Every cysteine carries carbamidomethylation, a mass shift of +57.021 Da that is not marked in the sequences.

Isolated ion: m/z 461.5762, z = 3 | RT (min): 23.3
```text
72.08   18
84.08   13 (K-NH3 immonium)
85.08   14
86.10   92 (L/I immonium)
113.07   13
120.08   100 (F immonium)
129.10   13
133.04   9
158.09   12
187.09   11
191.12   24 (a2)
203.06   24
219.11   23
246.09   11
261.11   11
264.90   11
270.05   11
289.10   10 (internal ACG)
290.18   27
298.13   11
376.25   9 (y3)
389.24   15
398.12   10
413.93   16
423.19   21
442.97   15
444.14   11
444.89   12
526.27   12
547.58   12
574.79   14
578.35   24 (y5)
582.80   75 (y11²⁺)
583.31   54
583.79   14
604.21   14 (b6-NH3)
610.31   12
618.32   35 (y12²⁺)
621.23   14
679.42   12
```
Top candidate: FANACGAITTTKK
Certainty: very likely
PTMs: only the fixed ones
Mass error: +3.2 ppm
Bonds covered: 4 of 12
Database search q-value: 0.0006
Residues whose order the peaks leave open: N3-I8, T11-K13

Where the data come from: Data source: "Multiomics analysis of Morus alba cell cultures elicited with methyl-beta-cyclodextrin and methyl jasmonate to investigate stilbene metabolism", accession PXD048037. The sample is from Morus alba. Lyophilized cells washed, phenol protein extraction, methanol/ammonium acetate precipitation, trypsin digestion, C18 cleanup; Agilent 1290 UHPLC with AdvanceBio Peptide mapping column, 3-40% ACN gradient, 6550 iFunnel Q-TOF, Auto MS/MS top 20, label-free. The sample: material: suspension culture cells; extract: total protein, phenol extraction, tryptic digest; time: 72 h. The protease used was trypsin. The measurements used 6550 iFunnel Q-TOF LC/MS as the mass spectrometer and CID for fragmentation.